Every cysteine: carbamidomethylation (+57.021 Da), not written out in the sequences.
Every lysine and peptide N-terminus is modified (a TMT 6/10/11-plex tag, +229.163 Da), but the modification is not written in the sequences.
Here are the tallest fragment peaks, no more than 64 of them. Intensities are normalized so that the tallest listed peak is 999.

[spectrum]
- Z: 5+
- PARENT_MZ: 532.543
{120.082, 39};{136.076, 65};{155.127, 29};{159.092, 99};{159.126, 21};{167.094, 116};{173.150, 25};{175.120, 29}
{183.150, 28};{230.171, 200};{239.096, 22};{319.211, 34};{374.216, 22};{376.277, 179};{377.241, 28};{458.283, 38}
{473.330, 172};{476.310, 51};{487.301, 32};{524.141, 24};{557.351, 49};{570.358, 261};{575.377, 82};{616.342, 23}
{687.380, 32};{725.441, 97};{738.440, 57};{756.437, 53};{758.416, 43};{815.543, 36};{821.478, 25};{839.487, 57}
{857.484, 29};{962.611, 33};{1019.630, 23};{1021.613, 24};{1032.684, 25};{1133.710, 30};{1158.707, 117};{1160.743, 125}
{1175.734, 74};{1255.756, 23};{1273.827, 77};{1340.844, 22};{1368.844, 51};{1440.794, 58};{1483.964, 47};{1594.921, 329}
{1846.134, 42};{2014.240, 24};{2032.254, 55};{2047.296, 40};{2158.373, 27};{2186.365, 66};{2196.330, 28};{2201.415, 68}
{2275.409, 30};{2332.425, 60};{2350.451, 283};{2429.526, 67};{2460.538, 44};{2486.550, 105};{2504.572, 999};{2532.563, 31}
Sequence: LDKFGRPLLGATTKPK (firm)
Elemental formula: C112[13C]16H216N26[15N]4O29
Calculated monoisotopic mass: 2657.6768 Da
Share of listed intensity explained: 26%
Backbone bonds with an ion: 10 of 15
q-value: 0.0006
Measured neutral mass: 2657.679 Da
Residues the ladder does not order: L1-D2, P7-L8, G10-A11, T12-K14
Fragment annotation: 376.277: y(1), 473.330: y(2), 1032.684: y(5), 1160.743: y(7), 1273.827: y(8), 1483.964: y(10), 2201.415: y(14), 458.283: b(2), 815.543: b(3), 962.611: b(4), 1019.630: b(5), 1175.734: b(6), 2186.365: b(14), 1255.756: b(7)-NH3, 1368.844: b(8)-NH3, 1133.710: b(15)-NH3++, 2158.373: a(14), 120.082: Imm-F, 230.171: intact tag

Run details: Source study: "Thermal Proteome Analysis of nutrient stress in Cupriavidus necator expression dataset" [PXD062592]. The sample was sourced from Cupriavidus necator H16. Sample conditions: strain: H16; material: cells. Proteolytic enzyme: trypsin. The instrument used was Q Exactive. Note that fragments of known charge are reported as if singly charged.